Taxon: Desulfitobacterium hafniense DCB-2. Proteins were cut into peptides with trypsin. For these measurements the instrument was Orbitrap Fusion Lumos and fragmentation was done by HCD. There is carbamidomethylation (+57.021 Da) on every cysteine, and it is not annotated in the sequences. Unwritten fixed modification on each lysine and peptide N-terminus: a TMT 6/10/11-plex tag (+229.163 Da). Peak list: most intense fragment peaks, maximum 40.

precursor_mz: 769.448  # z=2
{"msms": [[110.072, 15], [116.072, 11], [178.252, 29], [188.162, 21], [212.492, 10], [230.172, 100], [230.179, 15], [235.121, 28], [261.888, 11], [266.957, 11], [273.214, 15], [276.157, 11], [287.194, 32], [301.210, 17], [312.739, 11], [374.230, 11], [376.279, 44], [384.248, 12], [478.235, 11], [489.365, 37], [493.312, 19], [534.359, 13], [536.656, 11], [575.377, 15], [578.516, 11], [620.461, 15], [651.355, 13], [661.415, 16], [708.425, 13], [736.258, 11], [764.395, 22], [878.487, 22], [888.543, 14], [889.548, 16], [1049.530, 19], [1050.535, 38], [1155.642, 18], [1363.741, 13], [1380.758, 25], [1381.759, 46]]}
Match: GPHENLGDLK (prob. 99%)
PTMs: only the fixed ones | Chemical formula: C62[13C]8H114N16[15N]2O20 | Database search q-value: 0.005 | Organism: Desulfitobacterium hafniense | Observed mass: 1536.881 Da
Annotation: [(110.072, "immonium H"), (230.172, "whole tag"), (287.194, "b1"), (376.279, "y1"), (384.248, "b2"), (489.365, "y2"), (493.312, "a3"), (661.415, "y4"), (764.395, "b5"), (888.543, "y6"), (1049.530, "b8")]